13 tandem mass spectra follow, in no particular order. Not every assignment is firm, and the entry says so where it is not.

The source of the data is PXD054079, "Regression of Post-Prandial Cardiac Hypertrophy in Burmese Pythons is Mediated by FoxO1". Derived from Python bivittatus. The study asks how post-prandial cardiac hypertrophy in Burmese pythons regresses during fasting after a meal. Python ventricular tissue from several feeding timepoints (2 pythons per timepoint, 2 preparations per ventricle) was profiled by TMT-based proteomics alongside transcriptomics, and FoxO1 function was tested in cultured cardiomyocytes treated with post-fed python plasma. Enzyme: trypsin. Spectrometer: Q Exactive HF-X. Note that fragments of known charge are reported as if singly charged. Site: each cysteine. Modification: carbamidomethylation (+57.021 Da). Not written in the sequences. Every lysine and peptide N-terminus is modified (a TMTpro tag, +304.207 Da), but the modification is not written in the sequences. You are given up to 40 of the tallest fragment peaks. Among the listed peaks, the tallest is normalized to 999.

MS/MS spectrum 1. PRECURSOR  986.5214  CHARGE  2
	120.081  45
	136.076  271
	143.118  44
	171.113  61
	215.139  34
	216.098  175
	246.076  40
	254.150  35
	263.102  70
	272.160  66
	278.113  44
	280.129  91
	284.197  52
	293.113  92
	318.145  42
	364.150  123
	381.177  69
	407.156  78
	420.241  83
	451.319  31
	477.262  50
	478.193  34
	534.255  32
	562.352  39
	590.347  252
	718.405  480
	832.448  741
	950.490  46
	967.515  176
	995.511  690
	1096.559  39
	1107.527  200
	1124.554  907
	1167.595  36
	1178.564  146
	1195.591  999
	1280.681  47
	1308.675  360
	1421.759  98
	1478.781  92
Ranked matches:
- DGLQNYEALLGLTNF, very high
Theoretical neutral mass: 1971.0274 Da
Organism: Python bivittatus
Observed mass: 1971.028 Da
Annotation: 280.129 [y2]; 381.177 [y3]; 420.241 [b1]; 477.262 [b2]; 590.347 [b3]; 718.405 [b4]; 832.448 [b5]; 995.511 [b6]; 1124.554 [b7]; 1195.591 [b8]; 1308.675 [b9]; 1421.759 [b10]; 1478.781 [b11]; 263.102 [y2-NH3]; 364.150 [y3-NH3]; 534.255 [y5-NH3]; 1107.527 [b7-NH3]; 1178.564 [b8-NH3]; 562.352 [a3]; 967.515 [a6]; 1096.559 [a7]; 1167.595 [a8]; 1280.681 [a9]; 143.118 [int(GL-CO)]; 171.113 [int(GL)]; 215.139 [int(LT)]; 216.098 [int(TN)]; 254.150 [int(GLT-H2O)]; 272.160 [int(GLT)]; 278.113 [int(NY)]; 284.197 [int(LLG)]; 293.113 [int(YE)]; 407.156 [int(NYE)]; 478.193 [int(NYEA)]; 120.081 [F immonium]; 136.076 [Y immonium]

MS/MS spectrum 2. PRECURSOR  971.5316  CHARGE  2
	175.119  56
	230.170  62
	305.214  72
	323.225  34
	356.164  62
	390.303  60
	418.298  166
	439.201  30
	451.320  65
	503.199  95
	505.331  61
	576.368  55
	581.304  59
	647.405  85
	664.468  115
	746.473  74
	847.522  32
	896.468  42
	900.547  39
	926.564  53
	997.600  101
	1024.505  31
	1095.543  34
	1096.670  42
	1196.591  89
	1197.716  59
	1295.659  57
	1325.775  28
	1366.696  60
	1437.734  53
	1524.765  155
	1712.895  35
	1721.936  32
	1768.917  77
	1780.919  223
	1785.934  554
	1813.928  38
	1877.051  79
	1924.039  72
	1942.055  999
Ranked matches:
- LSAAVTALNSESTFAR, very high
Theoretical neutral mass: 1941.0492 Da
Organism: Python bivittatus
Observed mass: 1941.049 Da
Annotation: 175.119 [y1]; 581.304 [y5]; 1024.505 [y9]; 1095.543 [y10]; 1196.591 [y11]; 1295.659 [y12]; 1366.696 [y13]; 1437.734 [y14]; 1524.765 [y15]; 418.298 [b1]; 505.331 [b2]; 576.368 [b3]; 647.405 [b4]; 746.473 [b5]; 847.522 [b6]; 900.547 [b7-H2O]; 390.303 [a1]; 1942.055 [precursor]; 305.214 [tag ion]

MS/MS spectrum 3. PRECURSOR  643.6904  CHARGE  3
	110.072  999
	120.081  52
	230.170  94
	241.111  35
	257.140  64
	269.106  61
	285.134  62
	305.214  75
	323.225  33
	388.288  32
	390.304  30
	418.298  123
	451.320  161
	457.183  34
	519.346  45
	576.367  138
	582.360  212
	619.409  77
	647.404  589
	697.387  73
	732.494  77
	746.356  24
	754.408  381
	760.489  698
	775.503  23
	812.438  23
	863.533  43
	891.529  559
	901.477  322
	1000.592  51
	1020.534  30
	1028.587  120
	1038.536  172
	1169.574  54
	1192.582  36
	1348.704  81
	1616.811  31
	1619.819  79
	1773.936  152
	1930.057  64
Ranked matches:
- LTGAIMHFGN[Deamidated]MK, very high
Theoretical neutral mass: 1928.0509 Da
Organism: Python bivittatus
Observed mass: 1928.049 Da
Annotation: 451.320 [y1]; 582.360 [y2]; 697.387 [y3]; 754.408 [y4]; 901.477 [y5]; 1038.536 [y6]; 1169.574 [y7]; 418.298 [b1]; 519.346 [b2]; 576.367 [b3]; 647.404 [b4]; 760.489 [b5]; 891.529 [b6]; 1028.587 [b7]; 390.304 [a1]; 619.409 [a4]; 732.494 [a5]; 863.533 [a6]; 1000.592 [a7]; 241.111 [int(MH-CO)]; 257.140 [int(HF-CO)]; 269.106 [int(MH)]; 285.134 [int(HF)]; 457.183 [int(HFGN[Deamidated])]; 110.072 [H immonium]; 120.081 [F immonium]; 305.214 [tag ion]

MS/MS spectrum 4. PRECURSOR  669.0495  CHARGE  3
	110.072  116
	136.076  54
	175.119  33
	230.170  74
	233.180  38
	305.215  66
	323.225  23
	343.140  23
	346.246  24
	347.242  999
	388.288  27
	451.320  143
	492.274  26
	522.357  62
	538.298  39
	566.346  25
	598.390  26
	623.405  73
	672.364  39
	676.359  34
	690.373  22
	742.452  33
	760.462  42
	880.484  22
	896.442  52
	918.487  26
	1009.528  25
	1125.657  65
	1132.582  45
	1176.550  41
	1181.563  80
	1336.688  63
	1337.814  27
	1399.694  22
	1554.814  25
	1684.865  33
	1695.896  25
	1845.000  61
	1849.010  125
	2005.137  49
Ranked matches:
- KICDQWDK, low
Observed mass: 2004.127 Da
Annotation: 451.320 [y1]; 566.346 [y2]; 880.484 [y4]; 1125.657 [b4]; 1554.814 [b7]; 2005.137 [precursor]; 305.215 [tag ion]

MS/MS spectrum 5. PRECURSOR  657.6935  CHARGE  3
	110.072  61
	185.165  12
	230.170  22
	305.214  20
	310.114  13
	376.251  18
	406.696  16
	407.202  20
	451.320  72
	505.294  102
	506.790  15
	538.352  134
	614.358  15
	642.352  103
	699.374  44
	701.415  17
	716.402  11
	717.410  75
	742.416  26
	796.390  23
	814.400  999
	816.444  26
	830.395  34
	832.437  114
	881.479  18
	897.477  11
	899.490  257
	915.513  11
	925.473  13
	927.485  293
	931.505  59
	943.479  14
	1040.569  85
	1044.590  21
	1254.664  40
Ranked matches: no reliable match
Observed mass: 1970.059 Da

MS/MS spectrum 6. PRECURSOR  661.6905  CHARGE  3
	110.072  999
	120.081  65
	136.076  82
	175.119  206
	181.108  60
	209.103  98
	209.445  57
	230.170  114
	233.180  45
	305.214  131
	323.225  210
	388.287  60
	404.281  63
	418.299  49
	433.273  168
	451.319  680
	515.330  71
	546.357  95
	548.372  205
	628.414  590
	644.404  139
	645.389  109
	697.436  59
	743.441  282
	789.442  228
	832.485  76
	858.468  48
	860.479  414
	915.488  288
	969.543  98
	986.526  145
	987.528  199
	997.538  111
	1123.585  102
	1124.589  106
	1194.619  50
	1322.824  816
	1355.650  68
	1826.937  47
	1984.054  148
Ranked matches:
- QLDQAHAGDN[Deamidated]LGALVR, very high
Theoretical neutral mass: 1982.0506 Da
Organism: Python bivittatus
Observed mass: 1982.050 Da
Annotation: 175.119 [y1]; 515.330 [y5]; 628.414 [y6]; 743.441 [y7]; 858.468 [y8]; 915.488 [y9]; 986.526 [y10]; 1123.585 [y11]; 1194.619 [y12]; 433.273 [b1]; 546.357 [b2]; 789.442 [b4]; 860.479 [b5]; 997.538 [b6]; 1355.650 [b10]; 832.485 [a5]; 969.543 [a6]; 181.108 [int(AH-CO)]; 209.103 [int(AH)]; 110.072 [H immonium]; 305.214 [tag ion]; 1124.589 [y11 isotope]

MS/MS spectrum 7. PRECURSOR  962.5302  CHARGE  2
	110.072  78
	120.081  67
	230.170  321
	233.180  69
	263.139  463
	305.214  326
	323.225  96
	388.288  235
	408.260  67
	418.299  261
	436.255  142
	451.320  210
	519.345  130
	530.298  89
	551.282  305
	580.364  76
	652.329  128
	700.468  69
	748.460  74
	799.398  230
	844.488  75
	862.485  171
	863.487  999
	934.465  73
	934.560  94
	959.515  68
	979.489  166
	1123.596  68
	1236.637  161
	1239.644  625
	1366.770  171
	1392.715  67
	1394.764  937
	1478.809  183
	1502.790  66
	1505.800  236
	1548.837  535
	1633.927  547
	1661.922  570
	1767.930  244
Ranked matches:
- MDTFYKPGLPF, very high
Theoretical neutral mass: 1923.0461 Da
Organism: Python bivittatus
Observed mass: 1923.046 Da
Annotation: 263.139 [y2]; 530.298 [y5]; 436.255 [b1]; 551.282 [b2]; 652.329 [b3]; 799.398 [b4]; 1394.764 [b6]; 1548.837 [b8]; 1661.922 [b9]; 408.260 [a1]; 1366.770 [a6]; 1633.927 [a9]; 700.468 [int(KPGL)]; 844.488 [int(TFYK)]; 120.081 [F immonium]; 305.214 [tag ion]

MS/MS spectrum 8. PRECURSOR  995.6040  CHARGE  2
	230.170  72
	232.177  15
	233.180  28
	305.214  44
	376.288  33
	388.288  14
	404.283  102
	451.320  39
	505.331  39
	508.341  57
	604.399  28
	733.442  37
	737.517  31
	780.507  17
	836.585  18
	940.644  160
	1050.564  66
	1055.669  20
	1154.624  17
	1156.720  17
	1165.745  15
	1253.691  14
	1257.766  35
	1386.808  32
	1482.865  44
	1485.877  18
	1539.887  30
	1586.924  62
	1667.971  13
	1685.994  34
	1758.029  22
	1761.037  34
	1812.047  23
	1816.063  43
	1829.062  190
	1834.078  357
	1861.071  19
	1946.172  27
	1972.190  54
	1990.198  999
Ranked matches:
- KVTVETTDGK, moderate
Observed mass: 1989.193 Da
Annotation: 451.320 [y1]; 508.341 [y2]; 1154.624 [y8]; 1253.691 [y9]; 737.517 [b1]; 836.585 [b2]; 1165.745 [b5]; 1482.865 [b8]; 1539.887 [b9]; 1990.198 [precursor]; 305.214 [tag ion]

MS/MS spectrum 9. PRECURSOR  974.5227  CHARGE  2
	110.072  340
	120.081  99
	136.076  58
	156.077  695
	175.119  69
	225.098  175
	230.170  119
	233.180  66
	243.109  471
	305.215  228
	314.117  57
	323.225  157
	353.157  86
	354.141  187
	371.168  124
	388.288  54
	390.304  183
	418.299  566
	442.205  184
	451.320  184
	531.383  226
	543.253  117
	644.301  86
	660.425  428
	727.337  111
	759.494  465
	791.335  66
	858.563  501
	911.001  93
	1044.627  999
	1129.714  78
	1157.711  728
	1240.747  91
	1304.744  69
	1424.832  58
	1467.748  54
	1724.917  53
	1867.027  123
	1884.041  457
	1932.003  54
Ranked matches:
- IIEVVDAIM[Oxidation]TTAQSH, very high
Theoretical neutral mass: 1947.0308 Da
Organism: Python bivittatus
Observed mass: 1947.031 Da
Annotation: 156.077 [y1]; 243.109 [y2]; 371.168 [y3]; 442.205 [y4]; 543.253 [y5]; 644.301 [y6]; 791.335 [y7]; 418.299 [b1]; 531.383 [b2]; 660.425 [b3]; 759.494 [b4]; 858.563 [b5]; 1044.627 [b7]; 1157.711 [b8]; 1304.744 [b9]; 225.098 [y2-H2O]; 353.157 [y3-H2O]; 354.141 [y3-NH3]; 727.337 [y7-CH4SO]; 1240.747 [b9-CH4SO]; 390.304 [a1]; 1129.714 [a8]; 110.072 [H immonium]; 305.215 [tag ion]

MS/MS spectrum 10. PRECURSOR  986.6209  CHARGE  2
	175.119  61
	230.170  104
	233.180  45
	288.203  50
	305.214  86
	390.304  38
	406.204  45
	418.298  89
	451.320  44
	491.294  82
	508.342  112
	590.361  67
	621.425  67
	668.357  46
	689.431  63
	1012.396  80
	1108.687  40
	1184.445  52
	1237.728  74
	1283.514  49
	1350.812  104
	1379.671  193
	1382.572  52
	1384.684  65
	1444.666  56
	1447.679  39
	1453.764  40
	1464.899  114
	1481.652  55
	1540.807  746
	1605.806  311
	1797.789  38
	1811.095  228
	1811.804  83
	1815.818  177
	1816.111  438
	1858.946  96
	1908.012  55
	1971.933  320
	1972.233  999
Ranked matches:
- IEKEEIIGK isolated at M+1, high
Theoretical neutral mass: 1970.2234 Da
Organism: Python bivittatus
Observed mass: 1971.227 Da (M+1 peak)
Annotation: 451.320 [y1]; 508.342 [y2]; 621.425 [y3]; 418.298 [b1]; 1108.687 [b4]; 1237.728 [b5]; 1350.812 [b6]; 390.304 [a1]; 305.214 [tag ion]

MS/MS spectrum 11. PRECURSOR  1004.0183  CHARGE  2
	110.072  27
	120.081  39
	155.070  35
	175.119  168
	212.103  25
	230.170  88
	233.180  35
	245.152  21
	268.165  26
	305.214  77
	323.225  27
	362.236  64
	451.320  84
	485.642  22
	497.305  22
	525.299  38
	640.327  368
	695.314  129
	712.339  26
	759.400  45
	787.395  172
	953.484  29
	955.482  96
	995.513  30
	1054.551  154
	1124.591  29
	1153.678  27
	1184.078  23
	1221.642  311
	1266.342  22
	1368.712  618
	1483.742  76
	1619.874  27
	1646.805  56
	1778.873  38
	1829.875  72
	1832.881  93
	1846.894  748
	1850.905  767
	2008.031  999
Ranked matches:
- GYDFPAVLQW[Trp->Kynurenin]FAER, high
Theoretical neutral mass: 2006.0223 Da
Organism: Python bivittatus
Observed mass: 2006.022 Da
Annotation: 175.119 [y1]; 712.339 [y5]; 953.484 [y7]; 362.236 [b1]; 525.299 [b2]; 640.327 [b3]; 787.395 [b4]; 955.482 [b6]; 1054.551 [b7]; 695.314 [y5-NH3]; 497.305 [a2]; 759.400 [a4]; 995.513 [precursor-NH3++]; 268.165 [int(PAV)]; 120.081 [F immonium]; 305.214 [tag ion]

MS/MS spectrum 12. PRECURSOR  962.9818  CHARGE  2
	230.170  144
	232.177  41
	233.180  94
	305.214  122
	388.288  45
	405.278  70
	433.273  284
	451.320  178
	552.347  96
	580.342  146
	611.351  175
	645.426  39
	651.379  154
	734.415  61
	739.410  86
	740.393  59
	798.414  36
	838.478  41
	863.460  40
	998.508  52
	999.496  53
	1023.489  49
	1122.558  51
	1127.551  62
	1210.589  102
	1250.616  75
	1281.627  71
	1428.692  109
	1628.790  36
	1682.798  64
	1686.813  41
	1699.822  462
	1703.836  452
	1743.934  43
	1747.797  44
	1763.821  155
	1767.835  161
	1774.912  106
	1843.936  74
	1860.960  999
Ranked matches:
- QFAM[Oxidation]Q[Deamidated]CVQCK, high
Theoretical neutral mass: 1923.9502 Da
Organism: Python bivittatus
Observed mass: 1923.949 Da
Annotation: 451.320 [y1]; 611.351 [y2]; 739.410 [y3]; 838.478 [y4]; 998.508 [y5]; 1127.551 [y6]; 433.273 [b1]; 580.342 [b2]; 651.379 [b3]; 798.414 [b4]; 1210.589 [y7-CH4SO]; 1281.627 [y8-CH4SO]; 1428.692 [y9-CH4SO]; 734.415 [b4-CH4SO]; 863.460 [b5-CH4SO]; 1023.489 [b6-CH4SO]; 1122.558 [b7-CH4SO]; 1250.616 [b8-CH4SO]; 405.278 [a1]; 552.347 [a2]; 305.214 [tag ion]

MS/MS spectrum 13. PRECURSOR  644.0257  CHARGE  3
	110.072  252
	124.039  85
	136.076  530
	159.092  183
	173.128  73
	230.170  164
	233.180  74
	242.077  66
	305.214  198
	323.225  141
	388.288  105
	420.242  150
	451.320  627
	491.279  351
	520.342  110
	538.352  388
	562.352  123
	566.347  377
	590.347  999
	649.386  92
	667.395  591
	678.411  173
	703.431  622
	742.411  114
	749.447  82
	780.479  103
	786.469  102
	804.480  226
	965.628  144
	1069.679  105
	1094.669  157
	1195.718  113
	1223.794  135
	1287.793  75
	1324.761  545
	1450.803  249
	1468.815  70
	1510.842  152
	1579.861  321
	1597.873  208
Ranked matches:
- DAVITSN[Deamidated]GSLTDK, high
Theoretical neutral mass: 1929.0552 Da
Organism: Python bivittatus
Observed mass: 1929.055 Da
Annotation: 451.320 [y1]; 566.347 [y2]; 667.395 [y3]; 780.479 [y4]; 1510.842 [y12]; 420.242 [b1]; 491.279 [b2]; 590.347 [b3]; 703.431 [b4]; 804.480 [b5]; 649.386 [y3-H2O]; 786.469 [b5-H2O]; 562.352 [a3]; 305.214 [tag ion]